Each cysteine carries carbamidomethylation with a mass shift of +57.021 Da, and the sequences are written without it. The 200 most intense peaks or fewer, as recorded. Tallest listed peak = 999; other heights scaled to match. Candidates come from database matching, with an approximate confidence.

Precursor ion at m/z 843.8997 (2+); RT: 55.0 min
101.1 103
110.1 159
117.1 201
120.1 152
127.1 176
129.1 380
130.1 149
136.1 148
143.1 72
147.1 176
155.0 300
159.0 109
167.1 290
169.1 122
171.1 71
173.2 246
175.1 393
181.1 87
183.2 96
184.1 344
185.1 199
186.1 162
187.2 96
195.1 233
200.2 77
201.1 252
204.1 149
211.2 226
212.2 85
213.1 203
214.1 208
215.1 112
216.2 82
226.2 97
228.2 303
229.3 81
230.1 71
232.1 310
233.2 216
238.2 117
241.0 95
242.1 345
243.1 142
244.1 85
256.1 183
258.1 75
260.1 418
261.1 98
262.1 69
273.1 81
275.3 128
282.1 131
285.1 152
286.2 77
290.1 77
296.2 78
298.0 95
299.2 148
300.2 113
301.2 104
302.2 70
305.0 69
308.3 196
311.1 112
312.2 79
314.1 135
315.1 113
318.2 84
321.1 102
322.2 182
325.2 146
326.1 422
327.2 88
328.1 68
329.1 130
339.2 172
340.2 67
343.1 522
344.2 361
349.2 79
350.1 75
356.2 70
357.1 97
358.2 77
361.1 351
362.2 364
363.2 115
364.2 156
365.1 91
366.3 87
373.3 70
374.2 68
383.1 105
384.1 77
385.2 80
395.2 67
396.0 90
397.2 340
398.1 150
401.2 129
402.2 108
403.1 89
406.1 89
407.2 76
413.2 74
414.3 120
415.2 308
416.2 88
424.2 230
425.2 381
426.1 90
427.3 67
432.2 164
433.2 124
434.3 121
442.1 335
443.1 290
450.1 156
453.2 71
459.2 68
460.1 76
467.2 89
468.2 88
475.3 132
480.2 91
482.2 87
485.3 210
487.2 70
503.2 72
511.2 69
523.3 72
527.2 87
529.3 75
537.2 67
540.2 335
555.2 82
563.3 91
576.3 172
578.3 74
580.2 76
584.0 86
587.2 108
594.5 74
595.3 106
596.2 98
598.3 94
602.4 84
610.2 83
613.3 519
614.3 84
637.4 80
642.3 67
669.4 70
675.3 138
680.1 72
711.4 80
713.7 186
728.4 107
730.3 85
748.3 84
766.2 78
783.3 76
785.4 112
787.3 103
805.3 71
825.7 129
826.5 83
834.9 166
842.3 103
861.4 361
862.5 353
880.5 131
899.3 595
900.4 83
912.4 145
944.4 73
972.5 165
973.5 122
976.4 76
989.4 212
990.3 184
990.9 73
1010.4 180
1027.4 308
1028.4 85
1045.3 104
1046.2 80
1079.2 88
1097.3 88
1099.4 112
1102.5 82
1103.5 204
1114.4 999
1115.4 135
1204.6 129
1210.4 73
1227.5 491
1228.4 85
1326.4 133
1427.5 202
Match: QMTVLSQGNDQYFR
Match confidence: 0.99
Lower-ranked matches: nothing close
Elemental formula: C72H111N21O24S
Calculated mass: 1685.7832 Da
Mass error: +1.0 ppm
Explained intensity: 26%
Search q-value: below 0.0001
Observed mass: 1685.785 Da
Residues whose order the peaks leave open: Q1-M2, G8-N9
Matched peaks: 101.1 [a1]; 120.1 [Imm-F]; 136.1 [Imm-Y]; 175.1 [y1]; 232.1 [a2]; 242.1 [b2-H2O]; 260.1 [b2]; 305.0 [y2-NH3]; 322.2 [y2]; 343.1 [b3-H2O]; 361.1 [b3]; 432.2 [a4]; 442.1 [b4-H2O]; 460.1 [b4]; 467.2 [y3-H2O]; 485.3 [y3]; 555.2 [b5-H2O]; 613.3 [y4]; 614.3 [y4 M+1]; 642.3 [b6-H2O]; 728.4 [y5]; 834.9 [p-H2O^2]; 899.3 [y7]; 900.4 [y7 M+1]; 1027.4 [y8]; 1028.4 [y8 M+1]; 1114.4 [y9]; 1115.4 [y9 M+1]; 1210.4 [y10-NH3]; 1227.5 [y10]; 1228.4 [y10 M+1]

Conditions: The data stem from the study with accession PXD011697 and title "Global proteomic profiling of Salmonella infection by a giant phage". Sampled organism(s): Salmonella phage SPN3US. Sample conditions: material: cells; medium: M9CA medium with glucose. The digest was prepared with trypsin. For these measurements the instrument was Orbitrap Fusion Lumos. The fragment scans are low resolution (about ±0.5 m/z).